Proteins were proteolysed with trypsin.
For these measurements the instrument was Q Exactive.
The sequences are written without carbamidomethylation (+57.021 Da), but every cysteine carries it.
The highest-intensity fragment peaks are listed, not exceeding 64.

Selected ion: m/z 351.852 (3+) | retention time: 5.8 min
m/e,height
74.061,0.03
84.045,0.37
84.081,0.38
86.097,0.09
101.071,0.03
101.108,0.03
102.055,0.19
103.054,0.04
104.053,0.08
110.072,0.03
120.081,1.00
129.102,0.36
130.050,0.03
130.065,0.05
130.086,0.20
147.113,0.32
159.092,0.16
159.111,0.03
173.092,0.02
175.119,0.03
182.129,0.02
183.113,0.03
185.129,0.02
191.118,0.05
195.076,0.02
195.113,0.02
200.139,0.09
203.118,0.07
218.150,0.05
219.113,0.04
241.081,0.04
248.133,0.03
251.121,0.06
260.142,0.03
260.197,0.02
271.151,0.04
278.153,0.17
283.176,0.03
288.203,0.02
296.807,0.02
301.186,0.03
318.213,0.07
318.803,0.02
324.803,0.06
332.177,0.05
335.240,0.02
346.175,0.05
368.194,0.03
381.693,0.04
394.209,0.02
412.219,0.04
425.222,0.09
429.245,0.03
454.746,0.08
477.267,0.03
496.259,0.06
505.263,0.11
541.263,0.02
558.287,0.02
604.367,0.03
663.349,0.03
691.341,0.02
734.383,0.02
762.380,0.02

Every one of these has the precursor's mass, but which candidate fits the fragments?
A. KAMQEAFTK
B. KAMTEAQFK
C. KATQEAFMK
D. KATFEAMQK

Best fit: C

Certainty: confident, 99%
Identified fragments: 74.061 is y1++; 84.045 is imm. E-H2O; 84.081 is imm. K-NH3; 101.071 is imm. Q; 101.108 is a1; 102.055 is imm. E; 104.053 is imm. M; 120.081 is imm. F; 129.102 is y1-H2O; 130.086 is y1-NH3; 147.113 is y1; 173.092 is internal AT; 182.129 is b2-H2O; 183.113 is b2-NH3; 191.118 is internal AF-CO; 200.139 is b2; 219.113 is internal AF; 260.142 is y2-H2O; 278.153 is y2; 283.176 is b3-H2O; 301.186 is b3; 346.175 is precursor-NH3+++; 412.219 is b4-NH3; 425.222 is y3; 429.245 is b4; 496.259 is y4; 541.263 is b5-NH3; 558.287 is b5